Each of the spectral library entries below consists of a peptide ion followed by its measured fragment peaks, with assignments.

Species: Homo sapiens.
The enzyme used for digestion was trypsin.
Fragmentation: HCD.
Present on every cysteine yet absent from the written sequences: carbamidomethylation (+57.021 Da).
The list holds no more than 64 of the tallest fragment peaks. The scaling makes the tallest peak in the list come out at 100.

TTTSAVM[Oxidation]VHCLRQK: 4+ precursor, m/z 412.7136
- (110.0715,26) imm H
- (112.0760,23)
- (116.0708,11)
- (129.1024,21) y_1-18
- (130.0863,100) y_1-17
- (131.0815,20) int SA-28
- (136.0757,9)
- (141.0658,9) int SA-18
- (143.0816,10)
- (143.1179,9)
- (147.1131,10) y_1
- (155.1178,3)
- (157.0970,34)
- (159.0762,14) int SA
- (161.0921,30) int TS-28
- (171.0762,12) int TS-18
- (175.1077,51) a_2
- (185.0921,23) b_2-18
- (189.0874,13) int TS
- (203.1026,25) b_2
- (219.1160,5) int VM[Oxidation]-28
- (240.1341,5)
- (242.1132,11)
- (247.1096,10) int VM[Oxidation]
- (258.1444,11) y_2-17
- (281.1536,6) y_6^3
- (318.1476,7) int AVM[Oxidation]
- (341.1821,3)
- (352.6959,6) y_5^2
- (357.1790,8)
- (362.4464,8)
- (362.6959,7)
- (376.6650,3)
- (378.4454,12)
- (381.2041,10)
- (405.1793,3) int SAVM[Oxidation]
- (421.2267,38) y_6^2
- (431.2732,8) y_3
- (440.5710,7)
- (461.9033,8)
- (470.7637,17) y_7^2
- (474.2502,5)
- (483.2554,7)
- (489.7564,6)
- (503.7715,7)
- (504.2613,16)
- (512.2789,29) y_8-64^2
- (544.2784,37) y_8^2
- (544.3569,10) y_4
- (553.8061,5)
- (561.8129,21) y_9-64^2
- (576.2885,6)
- (593.8128,33) y_9^2
- (597.3325,31) y_10-64^2
- (608.7958,3)
- (629.3309,34) y_10^2
- (640.8474,29) y_11-64^2
- (672.8472,35) y_11^2
- (687.3602,6) y_5-17
- (704.3871,34) y_5
- (713.3489,5)
- (841.4462,30) y_6
- (940.5129,11) y_7
- (1023.5396,8)
Confidence: 0.99

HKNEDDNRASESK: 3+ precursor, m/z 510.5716
- (101.0714,3)
- (110.0719,100) imm H
- (112.0873,6) imm R-17
- (129.1026,58) y_1-18
- (130.0866,16) y_1-17
- (138.0663,5)
- (139.0867,4)
- (147.1133,21) y_1
- (175.1193,18)
- (234.1453,38) y_2
- (235.1187,6)
- (248.1510,5) b_2-18
- (252.1095,5)
- (266.1617,19) b_2
- (396.2027,40) y_7^2
- (453.7216,5) y_8^2
- (454.2170,3)
- (458.2113,11)
- (464.2201,3)
- (468.8831,3)
- (477.7318,25)
- (492.8232,4)
- (501.7227,5)
- (558.2598,6)
- (620.3557,3)
- (623.7551,4)
- (624.2689,3) b_5
- (624.7700,4)
- (632.7775,26) y_11^2
- (639.7751,3) b_11-18^2
- (648.7811,30) b_11^2
- (683.7875,3) b_12-17^2
- (692.2997,4) b_12^2
- (696.8207,14) y_12^2
- (701.7985,4)
- (739.2983,11) b_6
- (1359.2169,4)
Confidence: 0.99

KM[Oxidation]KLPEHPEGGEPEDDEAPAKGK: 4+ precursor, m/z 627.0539
- (129.1019,57) y_1-18
- (130.0859,7) y_1-17
- (133.0427,21)
- (141.1019,5) int AP-28
- (147.1125,11) y_1
- (169.0968,8) int AP
- (199.1072,9) int PE-28
- (200.1389,6) int AK
- (204.0795,5)
- (204.1337,13) y_2
- (212.1389,8) b_2-64
- (218.0583,7)
- (227.1019,15) int PE
- (231.0605,7) int DD
- (245.0759,10) int ED
- (250.0850,10)
- (250.6624,21) y_5^2
- (276.1368,7) b_2
- (286.1808,7) y_6^2
- (297.1913,23) int PAK
- (307.1429,8)
- (310.1753,10)
- (332.2282,16) y_3
- (342.1284,19) int PED
- (354.2128,7) int PAKG
- (360.1027,8) int EDD
- (364.1608,7) int PEH
- (403.2649,12) y_4
- (435.2003,11)
- (439.1434,7)
- (450.5529,6) b_12^3
- (453.3169,6) b_4-64
- (457.1550,20) int PEDD
- (470.1864,17) int PEGGE
- (482.3079,7)
- (500.3174,94) y_5
- (517.3148,8) b_4
- (527.7286,5)
- (553.7861,6) b_9^2
- (571.3547,32) y_6
- (578.7729,9) y_11^2
- (610.8067,10) b_11^2
- (631.3211,10)
- (643.3284,25)
- (661.3304,7)
- (666.3224,13) b_12-18^2
- (675.3275,100) b_12^2
- (682.3839,6) y_7-18
- (700.3965,11) y_7
- (788.3749,10) b_14^2
- (789.7991,6)
- (815.4227,10) y_8
- (816.4807,6)
- (833.3412,12)
- (845.8903,8) b_15^2
- (871.4025,8)
- (874.8121,6)
- (875.3120,7)
- (880.4684,10) b_7
- (894.4091,11)
- (894.8110,7)
- (894.8936,5) b_16-17^2
- (903.3999,14) b_16^2
- (930.4507,16) y_9
Confidence: 0.99